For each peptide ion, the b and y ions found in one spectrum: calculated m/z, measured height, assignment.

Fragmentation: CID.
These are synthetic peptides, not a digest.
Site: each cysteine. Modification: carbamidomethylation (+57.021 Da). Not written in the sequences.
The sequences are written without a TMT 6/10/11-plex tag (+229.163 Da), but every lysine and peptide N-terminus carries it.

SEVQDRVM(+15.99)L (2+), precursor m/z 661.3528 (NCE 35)
446.245 20 <b2>
472.754 40 <b6²⁺>
534.307 60 <y4>
595.805 20 <b8²⁺>
788.399 100 <b5>
876.461 20 <y7>

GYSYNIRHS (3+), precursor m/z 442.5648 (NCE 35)
200.109 2 <y3²⁺>
243.109 9 <y2>
256.651 9 <y4²⁺>
287.192 4 <b1>
313.672 21 <y5²⁺>
395.204 18 <y6²⁺>
399.210 53 <y3>
450.255 17 <b2>
512.294 42 <y4>
520.251 14 <y8²⁺>
537.287 100 <b3>
542.293 63 <b7²⁺>
610.822 91 <b8²⁺>
626.337 55 <y5>
700.350 30 <b4>
789.400 3 <y6>
814.393 22 <b5>
927.477 2 <b6>

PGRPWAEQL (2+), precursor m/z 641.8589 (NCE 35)
260.160 2 <y2>
327.223 1 <b1>
384.244 1 <b2>
389.203 2 <y3>
412.242 7 <b5²⁺>
447.761 9 <b6²⁺>
460.240 2 <y4>
478.751 2 <y8²⁺>
512.282 75 <b7²⁺>
540.346 15 <b3>
576.312 100 <b8²⁺>
743.372 10 <y6>
823.478 2 <b5>
894.515 5 <b6>
899.473 2 <y7>
956.495 6 <y8>
1023.557 8 <b7>
1151.616 1 <b8>

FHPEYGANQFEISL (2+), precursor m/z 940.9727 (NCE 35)
377.239 3 <b1>
514.298 18 <b2>
516.261 2 <b7²⁺>
573.282 5 <b8²⁺>
637.312 27 <b9²⁺>
710.846 28 <b10²⁺>
736.388 2 <y6>
740.393 9 <b4>
752.857 2 <y13²⁺>
775.367 100 <b11²⁺>
831.909 74 <b12²⁺>
850.430 2 <y7>
875.425 27 <b13²⁺>
903.456 11 <b5>
921.468 1 <y8>
960.478 3 <b6>
1031.515 9 <b7>
1141.552 3 <y10>
1145.558 7 <b8>
1270.595 1 <y11>
1273.616 8 <b9>
1367.648 8 <y12>
1420.685 4 <b10>
1549.727 2 <b11>

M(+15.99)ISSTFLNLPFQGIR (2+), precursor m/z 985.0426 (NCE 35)
717.404 60 <y6>
830.488 20 <y7>
944.531 100 <y8>
1057.615 20 <y9>
1252.681 40 <b9>
1479.795 40 <y13>
1592.880 20 <y14>

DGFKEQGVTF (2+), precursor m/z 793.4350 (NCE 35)
267.134 1 <y2>
345.197 16 <b1>
402.219 1 <b2>
518.297 20 <b5²⁺>
549.287 3 <b3>
582.327 24 <b6²⁺>
610.837 48 <b7²⁺>
660.372 100 <b8²⁺>
680.325 2 <y6>
710.895 40 <b9²⁺>
906.545 4 <b4>
1035.588 6 <b5>
1037.583 4 <y7>
1163.646 4 <b6>
1184.651 1 <y8>
1220.668 2 <b7>
1241.673 19 <y9>
1319.736 2 <b8>

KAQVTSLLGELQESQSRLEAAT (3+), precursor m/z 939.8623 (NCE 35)
393.766 8 <b3²⁺>
443.300 8 <b4²⁺>
493.824 20 <b5²⁺>
537.340 64 <b6²⁺>
587.428 4 <b1>
593.882 84 <b7²⁺>
650.424 84 <b8²⁺>
660.367 12 <y6>
678.934 36 <b9²⁺>
743.456 100 <b10²⁺>
747.400 28 <y7>
786.524 12 <b3>
799.998 64 <b11²⁺>
864.027 96 <b12²⁺>
872.957 4 <y16²⁺>
875.458 24 <y8>
885.592 28 <b4>
928.548 20 <b13²⁺>
962.490 48 <y9>
972.064 56 <b14²⁺>
986.640 8 <b5>
1036.094 52 <b15²⁺>
1073.672 16 <b6>
1079.610 28 <b16²⁺>
1080.561 4 <y20²⁺>
1091.533 40 <y10>
1157.660 36 <b17²⁺>
1186.756 12 <b7>
1214.202 48 <b18²⁺>
1219.591 32 <y11>
1278.724 68 <b19²⁺>
1299.840 20 <b8>
1314.242 28 <b20²⁺>
1332.675 20 <y12>
1349.761 8 <b21²⁺>
1356.861 4 <b9>
1461.718 8 <y13>
1485.904 8 <b10>
1518.740 32 <y14>
1598.988 4 <b11>
1631.823 8 <y15>